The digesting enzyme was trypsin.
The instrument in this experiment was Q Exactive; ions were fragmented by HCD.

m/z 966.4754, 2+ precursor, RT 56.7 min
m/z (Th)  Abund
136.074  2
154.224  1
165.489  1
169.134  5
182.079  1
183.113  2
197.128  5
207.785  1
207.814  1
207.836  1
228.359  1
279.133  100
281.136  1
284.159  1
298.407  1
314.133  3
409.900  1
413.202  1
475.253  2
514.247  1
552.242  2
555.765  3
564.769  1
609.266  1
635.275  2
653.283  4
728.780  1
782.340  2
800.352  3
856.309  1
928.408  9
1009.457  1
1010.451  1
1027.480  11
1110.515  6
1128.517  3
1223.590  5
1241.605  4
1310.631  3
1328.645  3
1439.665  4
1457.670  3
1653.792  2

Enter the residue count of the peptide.
Its length is 17 residues.

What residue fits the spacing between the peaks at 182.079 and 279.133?
The spacing comes out at 97.054. That corresponds to proline (P), residue mass 97.053.

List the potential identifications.
AIDDHTFQVTLSEPVPY 0.99

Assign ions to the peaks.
[(136.074, "immonium Y"), (169.134, "PV-CO internal"), (182.079, "y1"), (197.128, "PV internal"), (279.133, "y2"), (314.133, "SEP internal"), (413.202, "SEPV internal"), (475.253, "y4"), (514.247, "b9 2+"), (552.242, "b5"), (555.765, "b10-H2O 2+"), (564.769, "b10 2+"), (635.275, "b6-H2O"), (653.283, "b6"), (782.340, "b7-H2O"), (800.352, "b7"), (928.408, "b8"), (1009.457, "b9-H2O"), (1010.451, "b9-NH3"), (1027.480, "b9"), (1110.515, "b10-H2O"), (1128.517, "b10"), (1223.590, "b11-H2O"), (1241.605, "b11"), (1310.631, "b12-H2O"), (1328.645, "b12"), (1439.665, "b13-H2O"), (1457.670, "b13"), (1653.792, "b15")]

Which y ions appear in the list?
y1, y2 and y4.

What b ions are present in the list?
b5, b6, b7, b8, b9, b10, b11, b12, b13 and b15.